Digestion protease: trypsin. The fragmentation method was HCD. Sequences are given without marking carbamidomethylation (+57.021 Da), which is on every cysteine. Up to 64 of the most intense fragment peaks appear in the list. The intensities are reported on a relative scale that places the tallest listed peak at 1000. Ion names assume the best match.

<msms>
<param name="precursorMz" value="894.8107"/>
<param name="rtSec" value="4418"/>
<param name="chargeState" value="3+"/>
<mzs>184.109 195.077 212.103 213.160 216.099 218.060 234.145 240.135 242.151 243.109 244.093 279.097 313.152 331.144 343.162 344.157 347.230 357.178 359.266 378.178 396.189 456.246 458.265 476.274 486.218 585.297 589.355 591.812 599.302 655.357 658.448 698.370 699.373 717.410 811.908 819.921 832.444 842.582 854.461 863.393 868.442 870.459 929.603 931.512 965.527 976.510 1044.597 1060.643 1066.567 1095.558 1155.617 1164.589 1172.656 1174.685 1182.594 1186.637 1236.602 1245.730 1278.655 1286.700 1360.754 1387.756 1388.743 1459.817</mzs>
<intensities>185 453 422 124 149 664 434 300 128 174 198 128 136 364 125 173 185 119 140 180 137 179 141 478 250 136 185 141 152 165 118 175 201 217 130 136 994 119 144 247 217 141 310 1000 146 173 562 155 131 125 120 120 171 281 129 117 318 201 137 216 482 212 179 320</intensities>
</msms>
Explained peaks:
234.145 y2 +SK
347.230 y3 +I
476.274 y4 +E
589.355 y5 +I
717.410 y6 +Q
832.444 y7 +D
931.512 y8 +V
1044.597 y9 +L
1172.656 y10 +Q
1286.700 y11 +N
1387.756 y12 +T
212.103 b2 +NP
313.152 b3 +T
868.442 b8
1095.558 b10 +VQ
1182.594 b11 +S
819.921 b15²⁺
458.265 y4-H2O
1155.617 y10-NH3
195.077 b2-NH3
396.189 b4-H2O
1164.589 b11-H2O
1278.655 b12-NH3
184.109 a2
213.160 internal LV
216.099 internal QS
242.151 internal QL
243.109 internal NQ
244.093 internal DQ
343.162 internal VDQ
344.157 internal TNQ
357.178 internal DQI
456.246 internal QLVD
486.218 internal DQIE
Top hit: NPTTGLFHVQSLTNQLVDQIEISK
Certainty: 99%
Could also be: none
Chemical formula: C118H192N32O39
Calculated monoisotopic mass: 2681.4024 Da
Bond coverage: 16 of 23
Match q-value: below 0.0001
Neutral mass: 2681.410 Da
Order not shown by the fragments: N1-P2, T4-H8, V9-Q10, S23-K24
Further peaks fit a co-eluting peptide: GCIVDANMSALSLVIVK, 2+, precursor 895.48. Ions: b2 218.060, b3 331.144, y3 359.266, y6 658.448, y9 929.603, y10 1060.643, y11 1174.685, y12 1245.730, y13 1360.754, y14 1459.817